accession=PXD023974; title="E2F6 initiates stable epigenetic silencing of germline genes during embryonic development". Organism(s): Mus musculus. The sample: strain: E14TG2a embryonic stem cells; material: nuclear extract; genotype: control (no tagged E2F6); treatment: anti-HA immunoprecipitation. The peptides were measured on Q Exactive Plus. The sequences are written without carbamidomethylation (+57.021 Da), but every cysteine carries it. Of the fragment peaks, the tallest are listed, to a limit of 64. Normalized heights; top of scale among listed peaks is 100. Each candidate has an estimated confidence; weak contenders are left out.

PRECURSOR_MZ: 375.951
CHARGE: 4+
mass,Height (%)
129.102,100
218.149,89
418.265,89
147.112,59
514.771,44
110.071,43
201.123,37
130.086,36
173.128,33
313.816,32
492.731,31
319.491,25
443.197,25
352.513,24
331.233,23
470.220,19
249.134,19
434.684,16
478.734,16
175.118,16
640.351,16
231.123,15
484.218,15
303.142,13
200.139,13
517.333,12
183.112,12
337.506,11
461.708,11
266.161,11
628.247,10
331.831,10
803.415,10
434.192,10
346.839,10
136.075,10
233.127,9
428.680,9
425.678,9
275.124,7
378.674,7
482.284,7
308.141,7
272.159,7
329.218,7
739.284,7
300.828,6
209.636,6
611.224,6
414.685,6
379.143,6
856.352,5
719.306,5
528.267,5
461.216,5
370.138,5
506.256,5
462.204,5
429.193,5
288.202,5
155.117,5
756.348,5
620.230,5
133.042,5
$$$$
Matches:
- KHCSDKEVVSLAK | very high, 99%
Matched intensity: 59% | Bond coverage: 9 of 12 | Source protein: Transcription elongation factor A protein 3 (Tcea3, P23881) | Residues: 57-69 | Taxon: Mus musculus | Observed mass: 1499.775 Da | Stretches of unproven order: K1-H2, C3-D5
Peak labels: 110.071 = imm. H, 129.102 = y1-H2O+, 130.086 = y1-NH3+, 133.042 = imm. C(cam), 147.112 = y1+, 200.139 = y2-H2O+, 201.123 = y2-NH3+, 209.636 = y4++, 218.149 = y2+, 249.134 = b2-NH3+, 266.161 = b2+, 272.159 = int. SLA, 331.233 = y3+, 378.674 = b6++, 418.265 = y4+, 434.192 = b7-H2O++, 434.684 = b7-NH3++, 443.197 = b7++, 484.218 = b8-NH3++, 492.731 = b8++, 517.333 = y5+, 611.224 = b5-NH3+, 628.247 = b5+, 756.348 = b6+